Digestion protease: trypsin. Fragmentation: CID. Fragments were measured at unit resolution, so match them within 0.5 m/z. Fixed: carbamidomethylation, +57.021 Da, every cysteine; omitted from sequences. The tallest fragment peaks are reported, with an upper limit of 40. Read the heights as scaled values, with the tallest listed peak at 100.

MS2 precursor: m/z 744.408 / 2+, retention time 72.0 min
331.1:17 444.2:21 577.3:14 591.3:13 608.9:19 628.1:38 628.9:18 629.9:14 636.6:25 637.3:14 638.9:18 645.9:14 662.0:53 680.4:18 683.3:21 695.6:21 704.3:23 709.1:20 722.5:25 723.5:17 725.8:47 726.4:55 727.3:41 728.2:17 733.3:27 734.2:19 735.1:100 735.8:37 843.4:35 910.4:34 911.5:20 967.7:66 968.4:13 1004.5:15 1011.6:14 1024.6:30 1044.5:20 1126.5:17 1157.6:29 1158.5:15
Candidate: AAILDGDVAAFLPSK
ID confidence: confident, 99%
Mods: none; Monoisotopic mass: 1486.8031 Da; Share of listed intensity explained: 31%; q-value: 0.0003; Observed mass: 1486.801 Da
Matched peaks: precursor-H2O(2+) = 735.1; y_6 = 662.0; b_12 = 1157.6; y_7 = 733.3; y_4 = 444.2; b_11 = 1044.5; y_14(2+) = 709.1; y_3 = 331.1; b_12 M+1 = 1158.5; y_10 = 1004.5; y_5 = 591.3